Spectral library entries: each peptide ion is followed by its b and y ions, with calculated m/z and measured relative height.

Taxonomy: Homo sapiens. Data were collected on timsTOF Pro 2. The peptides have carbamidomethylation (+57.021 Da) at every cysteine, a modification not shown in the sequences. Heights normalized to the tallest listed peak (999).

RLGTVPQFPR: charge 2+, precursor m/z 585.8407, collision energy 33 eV
272.172	999	y2
428.262	260	b4
527.330	559	b5
644.352	110	y5
752.441	120	b7
899.510	699	b8
1014.573	210	y9

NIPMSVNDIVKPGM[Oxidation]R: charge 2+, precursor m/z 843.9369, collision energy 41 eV
228.134	450	b2
456.228	283	b4
476.229	999	y4
604.324	316	y5
642.328	200	b6
703.392	391	y6
871.398	83	b8
1045.546	92	y9
1231.646	216	y11
1459.740	83	y13

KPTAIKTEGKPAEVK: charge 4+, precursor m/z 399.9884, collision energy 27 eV
246.181	999	y2
272.160	443	y5++
327.203	170	b3
375.224	136	y3
398.240	114	b4
435.258	318	b8++
446.261	318	y4
511.324	397	b5
543.314	829	y5
600.353	783	y11++
728.430	363	y7
958.520	261	y9

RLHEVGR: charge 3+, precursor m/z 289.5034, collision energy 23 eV
232.140	380	y2
270.192	271	b2
299.159	760	y5++
331.209	282	y3
407.251	597	b3
460.251	999	y4
536.294	554	b4
710.394	250	y6

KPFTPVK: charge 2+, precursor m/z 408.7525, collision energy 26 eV
246.181	462	y2
343.234	999	y3
444.282	162	y4
474.271	861	b4
571.324	250	b5
591.350	724	y5
670.392	874	b6
688.403	812	y6

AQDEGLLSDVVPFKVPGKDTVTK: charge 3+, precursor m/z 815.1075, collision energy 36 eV
315.130	281	b3
444.173	125	b4
448.277	229	y4
472.774	656	y9++
501.194	250	b5
614.278	728	b6
658.882	999	y12++
691.398	302	y6
708.417	219	y13++
727.362	104	b7
757.951	728	y14++
815.464	718	y15++
845.473	458	y8
858.980	780	y16++
915.522	104	y17++
944.541	104	y9
972.064	219	y18++
1000.575	749	y19++
1028.490	260	b10
1065.096	385	y20++
1072.636	312	y10
1122.610	833	y21++
1127.558	270	b11
1224.611	385	b12
1316.757	104	y12
1371.679	239	b13
1415.826	406	y13
1629.921	520	y15